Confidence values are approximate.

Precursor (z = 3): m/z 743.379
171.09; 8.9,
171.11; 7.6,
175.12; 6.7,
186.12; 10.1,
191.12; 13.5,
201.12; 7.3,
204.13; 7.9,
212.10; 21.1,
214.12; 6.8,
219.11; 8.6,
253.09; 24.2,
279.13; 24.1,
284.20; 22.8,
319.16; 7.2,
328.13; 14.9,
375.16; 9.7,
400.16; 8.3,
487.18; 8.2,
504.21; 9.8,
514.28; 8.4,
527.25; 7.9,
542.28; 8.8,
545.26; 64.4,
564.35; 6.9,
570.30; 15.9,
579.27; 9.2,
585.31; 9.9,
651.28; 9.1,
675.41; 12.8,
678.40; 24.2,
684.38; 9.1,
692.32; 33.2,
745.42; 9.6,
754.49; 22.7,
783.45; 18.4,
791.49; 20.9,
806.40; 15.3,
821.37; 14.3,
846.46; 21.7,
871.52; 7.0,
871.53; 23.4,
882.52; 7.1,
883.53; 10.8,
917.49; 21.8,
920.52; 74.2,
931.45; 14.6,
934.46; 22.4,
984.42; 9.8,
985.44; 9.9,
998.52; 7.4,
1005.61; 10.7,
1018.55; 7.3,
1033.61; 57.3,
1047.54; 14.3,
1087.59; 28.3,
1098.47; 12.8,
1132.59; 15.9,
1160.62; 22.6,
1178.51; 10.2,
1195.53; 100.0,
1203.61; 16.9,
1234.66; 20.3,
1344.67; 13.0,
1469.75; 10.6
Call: KGPAPLNLEIPNYEFPEDGK
Estimated confidence: 99%
Mods: none | Elemental formula: C102H154N24O32 | Intensity explained: 47% | Bonds covered: 13 of 19 | Protein match: Cytochrome b-c1 complex subunit Rieske, mitochondrial (SMACR_04732, A0A8S8ZFT7) | Residues: 289-308 | Protein's organism: Sordaria macrospora | Residues whose order the peaks leave open: K1-G2, P3-L6, P16-E17, G19-K20
Peak identities:
186.12  b2+
204.13  y2+
212.10  int(PN)
319.16  y3+
375.16  int(PNY)
504.21  int(PNYE)
527.25  y5-H2O+
545.26  y5+
564.35  b6+
651.28  int(PNYEF)
678.40  b7+
692.32  y6+
791.49  b8+
821.37  y7+
920.52  b9+
984.42  y8+
1005.61  a10+
1033.61  b10+
1098.47  y9+
1178.51  y10-NH3+
1195.53  y10+

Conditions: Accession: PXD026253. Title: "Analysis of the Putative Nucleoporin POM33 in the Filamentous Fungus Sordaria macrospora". Species: Sordaria macrospora. Conditions of this sample: material: mycelium; medium: biomalt maize medium (BMM), liquid; time: 3 days growth; extract: anti-TagRFP-T pulldown, in-gel tryptic digest. The protein sample was treated with trypsin for digestion. The instrument was Q Exactive HF. Peaks come from MaxQuant's processed lists, in which most multiply charged fragments are given as 1+.